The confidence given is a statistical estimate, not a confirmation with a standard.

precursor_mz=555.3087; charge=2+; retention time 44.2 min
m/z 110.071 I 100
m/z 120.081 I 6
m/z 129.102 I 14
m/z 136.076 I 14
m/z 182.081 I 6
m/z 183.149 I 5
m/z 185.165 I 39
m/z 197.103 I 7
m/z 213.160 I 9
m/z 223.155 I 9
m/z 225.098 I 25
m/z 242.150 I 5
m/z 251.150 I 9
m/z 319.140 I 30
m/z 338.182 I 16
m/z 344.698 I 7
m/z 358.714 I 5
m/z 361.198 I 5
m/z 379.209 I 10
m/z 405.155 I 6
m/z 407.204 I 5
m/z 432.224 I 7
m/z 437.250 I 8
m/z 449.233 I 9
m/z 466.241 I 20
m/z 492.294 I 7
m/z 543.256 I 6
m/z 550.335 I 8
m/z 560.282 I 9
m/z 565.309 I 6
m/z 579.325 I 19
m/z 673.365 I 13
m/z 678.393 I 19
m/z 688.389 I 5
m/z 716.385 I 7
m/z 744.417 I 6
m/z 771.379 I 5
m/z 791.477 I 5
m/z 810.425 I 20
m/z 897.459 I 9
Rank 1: LVSHIQLHY
Reliability: 0.99
Elemental formula: C52H80N14O13 | Calculated monoisotopic mass: 1108.6029 Da | Precursor error: -0.1 ppm | Explained intensity: 81% | Bonds covered: 7 of 8 | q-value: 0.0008 | Source protein: Tuberin (TSC2, P49815) | Residues: 590-598 | Precursor neutral mass: 1108.603 Da | Order not fixed by the main ion series: L1-V2
Peak identities: imm(H) (110.07), imm(Y) (136.08), y1 (182.08), a2 (185.17), SH-CO internal (197.10), b2 (213.16), HI-CO internal (223.16), SH internal (225.10), IQ internal (242.15), HI internal (251.15), y2 (319.14), SHI internal (338.18), HIQ internal (379.21), y3 (432.22), b4 (437.25), y7^2 (449.23), SHIQ internal (466.24), HIQL internal (492.29), y4-NH3 (543.26), b5 (550.34), y4 (560.28), y5 (673.37), b6 (678.39), b7 (791.48), y6 (810.43), y7 (897.46)

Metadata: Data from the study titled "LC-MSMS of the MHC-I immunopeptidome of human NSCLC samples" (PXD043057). Biological source: Homo sapiens. Sample conditions: material: lung tumor tissue; clinical group: non-small cell lung carcinoma; extract: MHC class I immunoprecipitation (W6/32), eluted peptides. No enzymatic digestion preceded the measurement of these peptides. For these measurements the instrument was orbitrap.